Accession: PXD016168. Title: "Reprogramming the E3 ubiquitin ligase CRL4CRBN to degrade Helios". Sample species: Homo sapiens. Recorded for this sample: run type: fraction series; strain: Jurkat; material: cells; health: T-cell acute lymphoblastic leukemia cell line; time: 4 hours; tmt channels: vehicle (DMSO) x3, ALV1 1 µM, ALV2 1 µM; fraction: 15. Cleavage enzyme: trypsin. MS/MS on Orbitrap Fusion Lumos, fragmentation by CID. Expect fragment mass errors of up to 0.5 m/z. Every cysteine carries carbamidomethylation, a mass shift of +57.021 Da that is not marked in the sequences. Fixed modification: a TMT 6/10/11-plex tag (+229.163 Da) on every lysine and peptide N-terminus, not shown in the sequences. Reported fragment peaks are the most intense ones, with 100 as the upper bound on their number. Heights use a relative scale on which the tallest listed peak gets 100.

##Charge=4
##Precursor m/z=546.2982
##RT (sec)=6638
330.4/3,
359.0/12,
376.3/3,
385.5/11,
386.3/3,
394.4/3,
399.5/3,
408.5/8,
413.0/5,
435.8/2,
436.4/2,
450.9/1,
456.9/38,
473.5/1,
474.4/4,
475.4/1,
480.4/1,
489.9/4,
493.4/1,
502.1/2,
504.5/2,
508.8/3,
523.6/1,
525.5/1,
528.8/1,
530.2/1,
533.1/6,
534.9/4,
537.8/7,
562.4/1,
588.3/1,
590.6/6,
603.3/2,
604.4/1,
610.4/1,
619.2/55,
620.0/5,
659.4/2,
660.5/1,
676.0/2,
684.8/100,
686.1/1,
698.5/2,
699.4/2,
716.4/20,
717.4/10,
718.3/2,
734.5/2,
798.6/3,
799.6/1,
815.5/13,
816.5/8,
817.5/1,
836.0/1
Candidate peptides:
1. LMANGVMGDGHPLFHK 99%
Chemical formula: C92[13C]8H158N24[15N]2O24S2 | Theoretical neutral mass: 2181.1593 Da | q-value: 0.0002 | Observed mass: 2181.164 Da | Stretches of unproven order: L1-M2, A3-G5, D9-H15
Identified fragments: 376.3 y1, 590.6 y8 2+, 619.2 y9 2+, 684.8 y10 2+, 456.9 y10 3+, 474.4 b2, 716.4 b5, 359.0 b5 2+, 815.5 b6, 698.5 b5-H2O, 475.4 b2 isotope, 717.4 b5 isotope, 816.5 b6 isotope